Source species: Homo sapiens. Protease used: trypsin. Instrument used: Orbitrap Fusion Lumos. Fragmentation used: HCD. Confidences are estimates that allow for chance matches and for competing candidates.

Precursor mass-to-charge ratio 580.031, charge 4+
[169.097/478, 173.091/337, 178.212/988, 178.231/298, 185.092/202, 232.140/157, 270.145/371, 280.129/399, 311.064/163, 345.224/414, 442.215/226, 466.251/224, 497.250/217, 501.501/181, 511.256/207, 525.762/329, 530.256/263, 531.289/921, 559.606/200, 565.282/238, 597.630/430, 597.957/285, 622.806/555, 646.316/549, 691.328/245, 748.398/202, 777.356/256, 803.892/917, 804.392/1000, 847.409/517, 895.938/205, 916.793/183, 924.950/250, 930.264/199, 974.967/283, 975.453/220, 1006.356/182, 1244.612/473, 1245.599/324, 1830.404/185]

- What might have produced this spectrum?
  EAPATGPSPQHPQK[GG]MDGELGR
Conf.: confident

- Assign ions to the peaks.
  AP internal (169.097), a2 (173.091), PS internal (185.092), y2 (232.140), a3 (270.145), b3-H2O (280.129), y3 (345.224), y5 (531.289), y14 3+ (565.282), y15 3+ (597.630), y10 2+ (622.806), y6 (646.316), y11 2+ (691.328), y7 (777.356), y13 2+ (803.892), y13 2+ M+1 (804.392), y14 2+ (847.409), y15 2+ (895.938), y17 2+ (974.967), y10 (1244.612)

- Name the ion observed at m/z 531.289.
  The peak at m/z 531.289 is y5: the last 5 residues (GELGR), charge 1+.